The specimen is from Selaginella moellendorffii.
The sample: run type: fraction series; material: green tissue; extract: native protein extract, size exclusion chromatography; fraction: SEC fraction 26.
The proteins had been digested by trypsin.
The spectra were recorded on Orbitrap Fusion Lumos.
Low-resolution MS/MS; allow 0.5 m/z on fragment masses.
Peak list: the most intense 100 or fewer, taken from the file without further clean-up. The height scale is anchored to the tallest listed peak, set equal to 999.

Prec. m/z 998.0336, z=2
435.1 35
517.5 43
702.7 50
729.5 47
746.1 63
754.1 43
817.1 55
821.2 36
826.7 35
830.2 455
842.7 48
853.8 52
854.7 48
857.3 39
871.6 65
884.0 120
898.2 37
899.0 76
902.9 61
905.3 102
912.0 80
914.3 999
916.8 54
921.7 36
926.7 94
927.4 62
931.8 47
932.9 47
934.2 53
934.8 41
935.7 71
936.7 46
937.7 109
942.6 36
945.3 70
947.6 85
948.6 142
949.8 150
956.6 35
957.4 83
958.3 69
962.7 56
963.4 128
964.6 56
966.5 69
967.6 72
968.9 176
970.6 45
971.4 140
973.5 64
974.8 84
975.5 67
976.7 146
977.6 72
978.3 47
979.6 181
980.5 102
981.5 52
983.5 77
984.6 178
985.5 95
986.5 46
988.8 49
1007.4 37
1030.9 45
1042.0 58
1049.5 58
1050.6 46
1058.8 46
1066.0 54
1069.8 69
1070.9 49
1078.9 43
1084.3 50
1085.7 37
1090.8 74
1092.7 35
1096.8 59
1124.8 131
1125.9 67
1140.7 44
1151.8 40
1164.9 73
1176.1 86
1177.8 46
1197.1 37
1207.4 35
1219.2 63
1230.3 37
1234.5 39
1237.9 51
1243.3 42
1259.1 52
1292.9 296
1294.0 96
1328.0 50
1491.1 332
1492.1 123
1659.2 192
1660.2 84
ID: PAPAPAPTPAPTPPVISEER
How sure: possible
Matched peaks: 926.7 y(8), 1124.8 y(10), 1292.9 y(12), 1491.1 y(14), 1659.2 y(16), 830.2 y(16) 2+, 914.3 y(18) 2+, 949.8 y(19) 2+, 968.9 b(11), 1069.8 b(12), 1177.8 y(11)-H2O, 905.3 y(18)-H2O 2+, 1070.9 b(12) isotope, 1125.9 y(10) isotope, 1294.0 y(12) isotope, 1492.1 y(14) isotope, 1660.2 y(16) isotope